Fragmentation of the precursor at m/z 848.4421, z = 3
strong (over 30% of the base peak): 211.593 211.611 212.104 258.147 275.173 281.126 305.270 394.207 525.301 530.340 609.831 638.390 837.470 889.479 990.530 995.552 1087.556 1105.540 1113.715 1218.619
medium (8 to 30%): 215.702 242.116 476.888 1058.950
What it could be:
- NPSILILDEATSALDTETEAAIQK	90%
PTMs: none
Theoretical neutral mass: 2542.3014 Da
Taxon: Bacillus subtilis
Precursor neutral mass: 2542.304 Da
Matched peaks:
* 212.104 = b2
* 258.147 = y2-NH3
* 275.173 = y2
* 281.126 = b3-H2O
* 394.207 = b4-H2O
* 525.301 = b5
* 530.340 = y5
* 638.390 = b6
* 889.479 = y8
* 990.530 = y9
* 995.552 = b9
* 1105.540 = y10
* 1218.619 = y11

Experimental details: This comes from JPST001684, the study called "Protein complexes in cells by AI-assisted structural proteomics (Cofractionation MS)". Taxon: Bacillus subtilis subsp. subtilis str. 168. Experimental condition: strain: 168. Digestion protease: trypsin. The mass spectrometer used for acquisition was Q Exactive.